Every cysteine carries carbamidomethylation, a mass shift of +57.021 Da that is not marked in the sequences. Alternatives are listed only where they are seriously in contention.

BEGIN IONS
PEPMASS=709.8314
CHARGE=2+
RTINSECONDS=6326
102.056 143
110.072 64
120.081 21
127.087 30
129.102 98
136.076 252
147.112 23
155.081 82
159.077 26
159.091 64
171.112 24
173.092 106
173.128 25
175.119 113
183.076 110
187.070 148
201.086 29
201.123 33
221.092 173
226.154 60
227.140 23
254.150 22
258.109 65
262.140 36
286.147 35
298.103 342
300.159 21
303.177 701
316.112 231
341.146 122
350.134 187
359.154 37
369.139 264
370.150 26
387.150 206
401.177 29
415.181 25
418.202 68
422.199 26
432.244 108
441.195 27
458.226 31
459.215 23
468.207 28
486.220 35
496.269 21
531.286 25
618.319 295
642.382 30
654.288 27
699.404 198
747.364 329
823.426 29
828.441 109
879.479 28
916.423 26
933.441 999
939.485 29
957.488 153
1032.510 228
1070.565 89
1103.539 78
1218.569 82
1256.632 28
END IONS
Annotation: 175.119: y1 +R; 303.177: y2 +Q; 418.202: y3 +D; 531.286: y4 +I; 618.319: y5 +S; 747.364: y6 +E; 933.441: y7 +W; 1032.510: y8 +V; 1103.539: y9 +A; 1218.569: y10 +D; 201.086: b2 +EA; 316.112: b3 +D; 387.150: b4 +A; 486.220: b5 +V; 286.147: y2-NH3; 401.177: y3-NH3; 916.423: y7-NH3; 458.226: y7-H2O(2+); 183.076: b2-H2O; 298.103: b3-H2O; 369.139: b4-H2O; 468.207: b5-H2O; 654.288: b6-H2O; 102.056: a1; 173.092: a2; 359.154: a4; 159.077: AD-CO internal; 171.112: AV internal; 173.128: SI-CO internal; 187.070: AD internal; 201.123: SI internal; 258.109: ADA internal; 159.091: imm W
Suggested sequence: EADAVWESIDQR
ID confidence: confident
PTMs: none | Chemical formula: C60H91N17O23 | Explained intensity: 70% | Bonds covered: 10 of 11 | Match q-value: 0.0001 | Measured neutral mass: 1417.648 Da
Looks chimeric with: YGEIEEGPLGLDK [z=2] - 147.112: y1; 221.092: b2; 262.140: y2; 350.134: b3; 432.244: y4; 642.382: y6; 699.404: y7; 828.441: y8; 957.488: y9; 1070.565: y10; 1256.632: y12

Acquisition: Cleavage enzyme: trypsin. Instrument for these spectra: Q Exactive.